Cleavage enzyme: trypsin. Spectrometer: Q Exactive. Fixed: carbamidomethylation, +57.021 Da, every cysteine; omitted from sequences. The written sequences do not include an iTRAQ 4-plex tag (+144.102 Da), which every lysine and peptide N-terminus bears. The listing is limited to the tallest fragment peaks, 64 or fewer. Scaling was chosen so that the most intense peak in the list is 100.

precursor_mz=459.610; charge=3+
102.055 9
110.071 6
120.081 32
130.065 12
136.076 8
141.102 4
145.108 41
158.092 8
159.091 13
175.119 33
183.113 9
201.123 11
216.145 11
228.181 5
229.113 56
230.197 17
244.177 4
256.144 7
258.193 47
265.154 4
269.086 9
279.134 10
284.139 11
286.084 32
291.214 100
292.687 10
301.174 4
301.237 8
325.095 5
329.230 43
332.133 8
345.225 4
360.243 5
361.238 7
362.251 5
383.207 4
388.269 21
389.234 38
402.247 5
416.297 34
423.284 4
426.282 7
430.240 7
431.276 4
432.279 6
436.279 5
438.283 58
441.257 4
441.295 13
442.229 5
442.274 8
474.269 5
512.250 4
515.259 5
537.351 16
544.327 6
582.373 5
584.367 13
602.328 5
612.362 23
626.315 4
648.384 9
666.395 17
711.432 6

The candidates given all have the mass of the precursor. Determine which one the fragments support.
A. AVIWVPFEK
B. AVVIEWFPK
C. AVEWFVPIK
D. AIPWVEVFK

Choice D, AIPWVEVFK.

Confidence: confident
Assigned peaks: imm(E) 102.055, imm(F) 120.081, whole tag 145.108, imm(W) 159.091, b1 216.145, y1 291.214, a2 301.237, b2 329.230, int PWV 383.207, b3 426.282, y2 438.283, int PWVE 512.250, y3 537.351, a4 584.367, b4 612.362, y4-H2O 648.384, y4 666.395, b5 711.432